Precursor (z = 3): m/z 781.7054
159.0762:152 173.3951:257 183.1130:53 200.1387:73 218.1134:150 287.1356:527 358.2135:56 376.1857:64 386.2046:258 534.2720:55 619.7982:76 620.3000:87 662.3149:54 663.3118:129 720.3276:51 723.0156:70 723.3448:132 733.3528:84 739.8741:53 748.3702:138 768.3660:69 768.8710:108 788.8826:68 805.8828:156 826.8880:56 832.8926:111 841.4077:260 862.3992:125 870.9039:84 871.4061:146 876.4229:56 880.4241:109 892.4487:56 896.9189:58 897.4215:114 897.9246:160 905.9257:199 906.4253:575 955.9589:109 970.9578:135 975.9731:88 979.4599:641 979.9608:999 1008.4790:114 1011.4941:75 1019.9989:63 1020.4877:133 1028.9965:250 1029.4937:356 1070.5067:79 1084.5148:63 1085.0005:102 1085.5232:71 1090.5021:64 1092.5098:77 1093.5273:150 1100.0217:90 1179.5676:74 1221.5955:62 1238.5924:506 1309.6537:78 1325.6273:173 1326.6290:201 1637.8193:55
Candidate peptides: {"SAQVFEADGLSPAGHYHSLSAAQ": "firm"}
Molecular formula: C102H151N29O35
Monoisotopic mass: 2342.0927 Da
Error: +0.7 ppm
Bond coverage: 13 of 22
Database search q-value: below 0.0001
Source protein: Endolytic murein transglycosylase (mltG, A0A0D8FXI7)
Residues: 186-208
Taxon: Ferrimicrobium acidiphilum
Precursor neutral mass: 2342.094 Da
Termini: one end was not made by the enzyme
Residues the ladder does not order: S1-A2, G9-L10, P12-A13, G14-H15, Y16-L19, S20-A21, A22-Q23
Assignments: 979.9608 is y19++ M+1 | 979.4599 is y19++ | 287.1356 is b3 | 1238.5924 is y12 | 1029.4937 is y20++ M+1 | 841.4077 is y17++ | 386.2046 is b4 | 1028.9965 is y20++ | 1326.6290 is y13 M+1 | 905.9257 is y18++ | 1325.6273 is y13 | 897.9246 is y18-NH3++ M+1 | 805.8828 is y16++ | 159.0762 is b2 | 218.1134 is y2 | 748.3702 is y15++ | 970.9578 is y19-NH3++ | 1020.4877 is y20-NH3++ | 663.3118 is y13++ | 897.4215 is y18-NH3++ | 832.8926 is y17-NH3++ | 620.3000 is y12++ M+1 | 733.3528 is b7 | 1070.5067 is y10 | 619.7982 is y12++ | 376.1857 is y4 | 1090.5021 is b22-NH3++ | 1084.5148 is y21-NH3++ | 1019.9989 is y20-H2O++ | 896.9189 is y18-H2O++ | 876.4229 is y8 | 662.3149 is b6

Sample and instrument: Biological source: Ferrimicrobium acidiphilum DSM 19497. Experimental condition: run type: fraction series; strain: DSM 19497; material: cells; fraction: basic reverse phase fraction 09. Proteolytic enzyme: trypsin. Run on Orbitrap Fusion, fragmented with HCD.